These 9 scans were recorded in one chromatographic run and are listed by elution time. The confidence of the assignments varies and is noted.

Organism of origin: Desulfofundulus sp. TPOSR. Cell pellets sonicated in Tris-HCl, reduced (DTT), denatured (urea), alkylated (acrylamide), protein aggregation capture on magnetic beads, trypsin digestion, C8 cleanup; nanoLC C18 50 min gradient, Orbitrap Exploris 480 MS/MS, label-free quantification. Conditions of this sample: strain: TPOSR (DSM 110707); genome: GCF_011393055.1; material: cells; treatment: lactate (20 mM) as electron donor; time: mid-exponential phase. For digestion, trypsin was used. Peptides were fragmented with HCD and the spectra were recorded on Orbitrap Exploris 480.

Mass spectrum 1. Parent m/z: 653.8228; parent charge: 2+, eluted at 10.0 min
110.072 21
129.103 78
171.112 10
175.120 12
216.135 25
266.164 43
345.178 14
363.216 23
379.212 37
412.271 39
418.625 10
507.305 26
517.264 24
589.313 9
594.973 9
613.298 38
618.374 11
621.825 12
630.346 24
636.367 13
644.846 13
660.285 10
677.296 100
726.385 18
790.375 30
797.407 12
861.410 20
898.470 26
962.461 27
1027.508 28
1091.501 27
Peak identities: y_1 (175.120), b_2 (216.135), b_3 (345.178), b_5 (517.264), y_5-CH4SO (613.298), precursor-CH4SO 2+ (621.825), b_6 (630.346), y_5 (677.296), y_6 (790.375), y_7 (861.410), y_8-CH4SO (898.470), y_8 (962.461), y_9-CH4SO (1027.508), y_9 (1091.501)
Hits:
* SKETAIPED[Methyl]M[Oxidation]R	0.60
* SKETAIPE[Methyl]DM[Oxidation]R	0.25
The site of the modification is ambiguous.

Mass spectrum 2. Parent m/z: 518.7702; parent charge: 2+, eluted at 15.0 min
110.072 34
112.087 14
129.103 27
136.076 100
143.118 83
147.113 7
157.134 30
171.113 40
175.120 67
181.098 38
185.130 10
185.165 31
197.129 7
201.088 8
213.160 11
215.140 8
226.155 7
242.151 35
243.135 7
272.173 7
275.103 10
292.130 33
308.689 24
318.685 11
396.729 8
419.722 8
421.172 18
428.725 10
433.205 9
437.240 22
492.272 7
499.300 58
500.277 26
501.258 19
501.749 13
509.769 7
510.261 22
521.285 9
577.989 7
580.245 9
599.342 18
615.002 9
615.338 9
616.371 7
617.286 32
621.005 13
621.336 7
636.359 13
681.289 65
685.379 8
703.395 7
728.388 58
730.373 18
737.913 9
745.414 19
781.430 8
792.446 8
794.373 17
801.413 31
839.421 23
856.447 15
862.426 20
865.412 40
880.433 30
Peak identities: imm. R-NH3 (112.087), a_2 (143.118), b_2 (171.113), y_1 (175.120), b_3 (242.151), y_3 (433.205), y_4 (580.245), y_5-CH4SO (617.286), y_5 (681.289), y_6-CH4SO (730.373), y_6 (794.373), y_7-CH4SO (801.413), y_7 (865.412)
Hits:
* GIAITM[Oxidation]EER with an M+1 precursor	0.90

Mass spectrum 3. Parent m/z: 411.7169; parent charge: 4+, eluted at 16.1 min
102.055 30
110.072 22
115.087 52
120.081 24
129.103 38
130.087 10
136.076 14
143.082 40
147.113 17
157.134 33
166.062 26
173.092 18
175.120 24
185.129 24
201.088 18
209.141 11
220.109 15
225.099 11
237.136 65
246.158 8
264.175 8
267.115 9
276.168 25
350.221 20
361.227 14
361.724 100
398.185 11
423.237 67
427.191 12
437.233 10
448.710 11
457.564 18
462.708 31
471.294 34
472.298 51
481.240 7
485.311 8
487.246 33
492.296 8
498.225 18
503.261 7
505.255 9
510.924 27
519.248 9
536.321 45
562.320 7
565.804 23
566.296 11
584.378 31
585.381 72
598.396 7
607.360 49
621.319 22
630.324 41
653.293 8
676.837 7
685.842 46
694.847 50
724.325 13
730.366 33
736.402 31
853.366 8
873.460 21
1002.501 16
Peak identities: imm. E (102.055), imm. H (110.072), internal AA-CO (115.087), imm. F (120.081), internal AA (143.082), a_2 (157.134), internal AE-CO (173.092), y_1 (175.120), b_2 (185.129), internal AE (201.088), y_2 (276.168), y_3 (423.237), y_7 2+ (437.233), y_12 3+ (487.246), y_13 3+ (510.924), b_9 2+ (519.248), y_4 (536.321), y_9 2+ (565.804), y_5 (607.360), y_10-H2O 2+ (621.319), y_10 2+ (630.324), y_11-H2O 2+ (685.842), y_11 2+ (694.847), y_12 2+ (730.366), y_6 (736.402), y_7 (873.460), y_8 (1002.501)
Hits:
* LAAEEKEHEAIFTR	0.99

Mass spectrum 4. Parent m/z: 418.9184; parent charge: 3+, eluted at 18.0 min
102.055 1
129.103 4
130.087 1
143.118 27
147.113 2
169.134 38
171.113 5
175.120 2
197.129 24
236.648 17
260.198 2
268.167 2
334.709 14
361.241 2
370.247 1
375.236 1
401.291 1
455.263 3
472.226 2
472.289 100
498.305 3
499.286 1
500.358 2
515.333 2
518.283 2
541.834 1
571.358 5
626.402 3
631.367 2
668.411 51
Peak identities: imm. E (102.055), y_1 (175.120), y_3 (401.291), y_4 (500.358)
Hits:
* RPLGNSEVLLR with an M+1 precursor	0.60
* other	0.40

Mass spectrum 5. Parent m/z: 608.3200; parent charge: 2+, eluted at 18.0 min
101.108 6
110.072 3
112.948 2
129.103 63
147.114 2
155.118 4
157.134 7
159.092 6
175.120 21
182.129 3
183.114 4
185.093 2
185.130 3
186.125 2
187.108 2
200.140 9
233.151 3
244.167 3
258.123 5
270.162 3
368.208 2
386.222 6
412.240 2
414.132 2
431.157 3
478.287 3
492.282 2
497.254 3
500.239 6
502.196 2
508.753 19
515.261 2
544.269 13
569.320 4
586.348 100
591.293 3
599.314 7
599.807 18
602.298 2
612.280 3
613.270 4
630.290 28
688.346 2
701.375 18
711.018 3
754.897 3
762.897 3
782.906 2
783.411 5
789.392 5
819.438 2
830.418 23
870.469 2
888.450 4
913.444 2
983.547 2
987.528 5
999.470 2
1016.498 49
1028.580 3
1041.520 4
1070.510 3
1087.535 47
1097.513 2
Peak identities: -
Hits: unknown

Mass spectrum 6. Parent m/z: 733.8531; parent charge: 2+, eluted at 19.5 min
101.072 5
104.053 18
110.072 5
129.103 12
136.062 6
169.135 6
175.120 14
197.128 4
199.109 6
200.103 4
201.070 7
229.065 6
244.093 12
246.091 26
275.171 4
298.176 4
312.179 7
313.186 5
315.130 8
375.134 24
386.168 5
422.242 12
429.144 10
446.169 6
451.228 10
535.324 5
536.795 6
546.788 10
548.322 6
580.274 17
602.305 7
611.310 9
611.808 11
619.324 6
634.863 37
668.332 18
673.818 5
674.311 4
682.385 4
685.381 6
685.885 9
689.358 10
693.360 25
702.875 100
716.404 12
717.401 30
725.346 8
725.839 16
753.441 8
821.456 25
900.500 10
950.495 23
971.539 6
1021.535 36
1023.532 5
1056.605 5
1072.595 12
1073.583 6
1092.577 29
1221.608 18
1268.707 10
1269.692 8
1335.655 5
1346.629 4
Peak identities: -
Hits: unknown

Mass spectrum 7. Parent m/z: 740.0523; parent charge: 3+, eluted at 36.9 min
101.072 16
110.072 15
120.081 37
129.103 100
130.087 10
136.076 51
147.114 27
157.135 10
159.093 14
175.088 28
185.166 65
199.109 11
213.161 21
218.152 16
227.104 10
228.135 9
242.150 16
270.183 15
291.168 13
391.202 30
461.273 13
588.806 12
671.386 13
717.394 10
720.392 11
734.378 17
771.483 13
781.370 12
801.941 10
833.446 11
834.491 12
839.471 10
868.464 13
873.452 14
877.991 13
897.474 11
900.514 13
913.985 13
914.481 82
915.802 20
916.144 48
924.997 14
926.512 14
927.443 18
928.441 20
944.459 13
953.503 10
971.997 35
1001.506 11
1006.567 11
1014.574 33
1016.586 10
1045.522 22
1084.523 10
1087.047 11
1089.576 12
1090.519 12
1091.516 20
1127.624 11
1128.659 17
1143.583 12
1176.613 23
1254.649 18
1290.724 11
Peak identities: imm. F (120.081), y_1-H2O (129.103), y_1-NH3 (130.087), imm. Y (136.076), y_1 (147.114), y_2 (218.152), b_3 (391.202), y_7 (771.483), y_8 (900.514), y_15 2+ (913.985), y_15 2+ isotope (914.481), b_7 (927.443), b_7 isotope (928.441), y_9 (1014.574), y_11 (1290.724)
Hits:
* KFDPEYFYINEVNRALAK with an M+1 precursor	0.85
* KFDPEYFYIN[Deamidated]EVNRALAK	0.05
Deamidation and a 13C precursor both add about 1 Da.

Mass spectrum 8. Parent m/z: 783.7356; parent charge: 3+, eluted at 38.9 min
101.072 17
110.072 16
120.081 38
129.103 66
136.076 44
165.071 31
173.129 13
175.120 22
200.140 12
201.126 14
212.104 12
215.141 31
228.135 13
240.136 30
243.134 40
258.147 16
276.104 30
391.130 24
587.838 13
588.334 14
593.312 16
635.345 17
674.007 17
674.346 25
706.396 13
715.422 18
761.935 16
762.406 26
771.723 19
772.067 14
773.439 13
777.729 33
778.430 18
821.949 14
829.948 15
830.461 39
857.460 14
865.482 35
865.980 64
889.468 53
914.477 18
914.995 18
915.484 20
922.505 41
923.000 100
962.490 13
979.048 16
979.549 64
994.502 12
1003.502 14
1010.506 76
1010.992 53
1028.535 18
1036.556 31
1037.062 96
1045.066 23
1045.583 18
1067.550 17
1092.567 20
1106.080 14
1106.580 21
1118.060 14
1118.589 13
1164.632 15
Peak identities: imm. Q (101.072), y_1 (175.120), b_2-CH4SO (212.104), y_5-NH3 2+ (258.147), b_2 (276.104), b_3 (391.130), y_13 2+ (715.422), y_15 2+ (829.948), y_16 2+ (865.482), y_16 2+ isotope (865.980), y_17 2+ (922.505), y_17 2+ isotope (923.000), y_18 2+ (979.048), y_18 2+ isotope (979.549), y_19 2+ (1036.556), y_19 2+ isotope (1037.062)
Hits:
* M[Oxidation]QDLNANDIEAAIRMIKGTAR with an M+2 precursor	0.50
* M[Oxidation]QDLN[Deamidated]ANDIEAAIRMIKGTAR with an M+1 precursor	0.30
* M[Oxidation]QDLNAN[Deamidated]DIEAAIRMIKGTAR with an M+1 precursor	0.05
Deamidation and a 13C precursor both add about 1 Da.

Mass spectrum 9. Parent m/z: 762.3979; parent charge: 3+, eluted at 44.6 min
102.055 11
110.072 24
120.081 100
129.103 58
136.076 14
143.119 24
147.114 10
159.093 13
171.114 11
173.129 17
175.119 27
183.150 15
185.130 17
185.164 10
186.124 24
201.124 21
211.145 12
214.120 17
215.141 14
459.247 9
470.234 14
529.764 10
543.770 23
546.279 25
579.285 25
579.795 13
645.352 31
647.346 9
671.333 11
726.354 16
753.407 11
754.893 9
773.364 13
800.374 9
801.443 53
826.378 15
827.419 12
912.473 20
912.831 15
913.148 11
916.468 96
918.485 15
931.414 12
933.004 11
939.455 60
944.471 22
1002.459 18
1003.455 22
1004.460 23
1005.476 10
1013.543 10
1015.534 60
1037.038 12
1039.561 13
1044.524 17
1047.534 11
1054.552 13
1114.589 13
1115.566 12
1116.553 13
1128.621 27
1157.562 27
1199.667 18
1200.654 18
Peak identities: imm. H (110.072), imm. F (120.081), y_1 (175.119), internal AL (185.130), a_2 (186.124), b_2 (214.120), y_3 (459.247), b_10 2+ (470.234), b_11 2+ (543.770), y_4 (546.279), b_12 2+ (579.285), y_5 (645.352), y_7 (801.443), b_9 (826.378), y_8 (916.468), b_10 (939.455), y_9 (1015.534), b_21-NH3 2+ (1047.534), y_10 (1128.621), b_12 (1157.562), y_11 (1199.667)
Hits:
* NVGKGGDDT[Dehydrated]LFALVDGVVSFHR	0.35
* NVGKGGDD[Dehydrated]TLFALVDGVVSFHR	0.25
* NVGKGGD[Dehydrated]DTLFALVDGVVSFHR	0.25
The site of the modification is ambiguous.